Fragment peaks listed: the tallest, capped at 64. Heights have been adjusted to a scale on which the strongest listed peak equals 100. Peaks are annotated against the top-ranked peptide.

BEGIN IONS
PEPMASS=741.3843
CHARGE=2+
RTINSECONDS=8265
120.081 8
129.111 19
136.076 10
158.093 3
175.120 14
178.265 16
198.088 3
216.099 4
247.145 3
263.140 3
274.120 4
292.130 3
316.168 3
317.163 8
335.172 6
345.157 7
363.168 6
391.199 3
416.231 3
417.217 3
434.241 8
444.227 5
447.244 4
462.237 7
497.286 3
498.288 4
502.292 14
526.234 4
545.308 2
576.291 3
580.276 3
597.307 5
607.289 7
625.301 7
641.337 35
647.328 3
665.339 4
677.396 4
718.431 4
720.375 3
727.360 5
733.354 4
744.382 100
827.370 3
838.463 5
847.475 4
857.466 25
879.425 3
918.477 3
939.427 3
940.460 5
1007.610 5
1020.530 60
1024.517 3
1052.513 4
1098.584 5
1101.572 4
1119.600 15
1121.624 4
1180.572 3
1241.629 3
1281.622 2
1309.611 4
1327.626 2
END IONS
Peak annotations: y1 at 175.12; y5 at 576.29; y6 at 647.33; y7 at 744.38; y8 at 857.47; y9 at 1020.53; y10 at 1119.60; b3 at 216.10; b4 at 363.17; b5 at 462.24; b6 at 625.30; y1-17 at 158.09; y7-17 at 727.36; b3-18 at 198.09; b4-18 at 345.16; b5-18 at 444.23; b6-18 at 607.29; b7-18 at 720.38; a4 at 335.17; a5 at 434.24; a6 at 597.31; internal FV at 247.15; internal VY at 263.14; internal GSF-18 at 274.12; internal GSF at 292.13; internal GSFV at 391.20; immonium F at 120.08; immonium Y at 136.08
Sequences that fit:
- AGSFVYIPAGSAWR (firm)
Modified residues: none
Calculated mass: 1480.7463 Da
Precursor error: +5.2 ppm
Backbone bonds with an ion: 8 of 13
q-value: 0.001

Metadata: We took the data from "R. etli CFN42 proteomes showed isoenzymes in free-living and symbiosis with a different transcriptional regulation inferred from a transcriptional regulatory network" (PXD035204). Organism: Rhizobium etli CFN 42. The sample: strain: CFN42; material: bacteroids from root nodules; setting: symbiosis with Phaseolus vulgaris; time: 18 days post-inoculation. Peptides were generated by digestion with trypsin. Fragment spectra were generated by HCD and measured on LTQ.